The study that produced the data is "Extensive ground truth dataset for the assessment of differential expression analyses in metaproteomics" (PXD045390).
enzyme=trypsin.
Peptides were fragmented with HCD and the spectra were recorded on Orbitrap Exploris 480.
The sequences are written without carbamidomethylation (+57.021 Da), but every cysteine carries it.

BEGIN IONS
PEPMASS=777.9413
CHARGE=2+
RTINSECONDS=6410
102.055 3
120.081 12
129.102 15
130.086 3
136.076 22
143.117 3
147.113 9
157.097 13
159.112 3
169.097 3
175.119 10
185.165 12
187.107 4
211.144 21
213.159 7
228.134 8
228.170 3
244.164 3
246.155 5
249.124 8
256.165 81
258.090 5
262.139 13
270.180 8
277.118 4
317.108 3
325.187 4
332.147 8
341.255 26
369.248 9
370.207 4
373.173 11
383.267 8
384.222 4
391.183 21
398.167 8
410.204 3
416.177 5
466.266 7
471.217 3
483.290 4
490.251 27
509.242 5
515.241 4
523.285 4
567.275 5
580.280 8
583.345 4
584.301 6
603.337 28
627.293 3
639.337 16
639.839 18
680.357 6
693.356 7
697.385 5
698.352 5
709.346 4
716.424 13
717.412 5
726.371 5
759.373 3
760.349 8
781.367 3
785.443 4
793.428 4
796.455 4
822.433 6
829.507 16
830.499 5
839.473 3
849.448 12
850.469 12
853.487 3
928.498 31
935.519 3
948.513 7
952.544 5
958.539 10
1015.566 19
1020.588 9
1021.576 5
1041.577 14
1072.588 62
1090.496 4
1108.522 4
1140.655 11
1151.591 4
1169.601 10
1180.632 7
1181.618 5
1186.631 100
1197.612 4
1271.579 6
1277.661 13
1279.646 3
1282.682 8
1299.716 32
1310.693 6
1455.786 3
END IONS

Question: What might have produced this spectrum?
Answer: VGVINGGELLLVEDK
Conf.: 99%

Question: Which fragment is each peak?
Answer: 147.11 y1+, 262.14 y2+, 391.18 y3+, 490.25 y4+, 603.34 y5+, 716.42 y6+, 829.51 y7+, 958.54 y8+, 1015.57 y9+, 1072.59 y10+, 1186.63 y11+, 1299.72 y12+, 1455.79 y14+, 157.10 b2+, 256.17 b3+, 369.25 b4+, 483.29 b5+, 726.37 b8+, 839.47 b9+, 952.54 b10+, 130.09 y1-NH3+, 373.17 y3-H2O+, 1169.60 y11-NH3+, 1282.68 y12-NH3+, 466.27 b5-NH3+, 523.29 b6-NH3+, 709.35 b8-NH3+, 822.43 b9-NH3+, 935.52 b10-NH3+, 129.10 a2+, 228.17 a3+, 341.26 a4+, 185.17 internal VI-CO, 213.16 internal VI, 228.13 internal IN, 270.18 internal GVI, 384.22 internal GVIN, 102.06 immonium E

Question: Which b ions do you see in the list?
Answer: b2, b3, b4, b5, b8, b9 and b10.